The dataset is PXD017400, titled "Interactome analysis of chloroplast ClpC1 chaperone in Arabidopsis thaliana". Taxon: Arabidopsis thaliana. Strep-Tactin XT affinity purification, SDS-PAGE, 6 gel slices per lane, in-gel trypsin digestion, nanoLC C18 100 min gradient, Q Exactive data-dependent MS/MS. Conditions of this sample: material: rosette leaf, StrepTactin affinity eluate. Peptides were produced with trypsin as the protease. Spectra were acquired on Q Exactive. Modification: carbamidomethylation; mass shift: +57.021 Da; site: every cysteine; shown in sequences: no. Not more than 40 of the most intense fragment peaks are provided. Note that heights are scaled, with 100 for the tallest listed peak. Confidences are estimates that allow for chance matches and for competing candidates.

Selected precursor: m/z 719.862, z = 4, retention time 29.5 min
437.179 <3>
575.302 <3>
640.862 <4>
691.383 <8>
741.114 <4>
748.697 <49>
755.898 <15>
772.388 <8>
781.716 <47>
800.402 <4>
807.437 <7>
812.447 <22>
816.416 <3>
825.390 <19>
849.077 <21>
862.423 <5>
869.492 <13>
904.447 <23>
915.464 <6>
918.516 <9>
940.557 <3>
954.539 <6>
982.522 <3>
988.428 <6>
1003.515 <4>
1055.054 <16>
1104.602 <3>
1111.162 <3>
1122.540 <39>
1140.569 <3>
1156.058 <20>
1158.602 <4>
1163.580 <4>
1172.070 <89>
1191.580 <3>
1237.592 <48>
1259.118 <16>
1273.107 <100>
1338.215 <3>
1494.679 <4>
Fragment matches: b_24^2 at 1273.107 | b_22^2 at 1172.070 | b_21^3 at 748.697 | b_23^2 at 1237.592 | b_22^3 at 781.716 | b_21^2 at 1122.540 | b_24^3 at 849.077 | b_23^3 at 825.390 | y_19-H2O^2 at 1003.515 | y_11-NH3 at 1158.602
Proposed sequence: YAGNDFKGKDGSNYIALRASDVMAILS
Match confidence: weak